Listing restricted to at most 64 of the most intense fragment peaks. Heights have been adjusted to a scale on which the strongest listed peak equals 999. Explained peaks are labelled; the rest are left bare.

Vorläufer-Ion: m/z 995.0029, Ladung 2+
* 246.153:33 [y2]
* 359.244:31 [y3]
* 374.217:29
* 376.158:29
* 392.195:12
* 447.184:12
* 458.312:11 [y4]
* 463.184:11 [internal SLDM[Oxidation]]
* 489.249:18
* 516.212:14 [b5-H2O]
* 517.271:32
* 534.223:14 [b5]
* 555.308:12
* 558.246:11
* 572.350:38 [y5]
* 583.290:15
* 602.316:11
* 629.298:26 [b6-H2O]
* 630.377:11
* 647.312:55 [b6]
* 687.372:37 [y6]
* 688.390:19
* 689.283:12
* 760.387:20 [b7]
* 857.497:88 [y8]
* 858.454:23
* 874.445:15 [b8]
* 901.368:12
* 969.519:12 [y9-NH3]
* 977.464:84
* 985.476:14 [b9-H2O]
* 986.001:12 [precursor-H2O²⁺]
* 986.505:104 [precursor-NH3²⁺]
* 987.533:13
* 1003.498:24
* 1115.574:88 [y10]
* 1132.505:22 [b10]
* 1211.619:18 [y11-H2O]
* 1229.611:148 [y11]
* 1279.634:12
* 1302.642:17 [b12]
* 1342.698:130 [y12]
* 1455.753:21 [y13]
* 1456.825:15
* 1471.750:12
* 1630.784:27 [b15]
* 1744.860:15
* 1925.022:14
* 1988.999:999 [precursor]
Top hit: ASLDM[Oxidation]ILNEEGLDNVIAR, probability 99%
Formula: C83H141N23O31S | Monoisotopic mass: 1987.9885 Da | Bonds covered: 10 of 17

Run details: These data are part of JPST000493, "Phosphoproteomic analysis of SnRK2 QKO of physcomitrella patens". Phosphopeptide analysis by LC-MS/MS on a TripleTOF 5600; identification with Mascot and label-free quantification with Skyline. Recorded for this sample: organism: Physcomitrella patens. The proteins were cleaved with trypsin. Note that the instrument was TripleTOF 5600.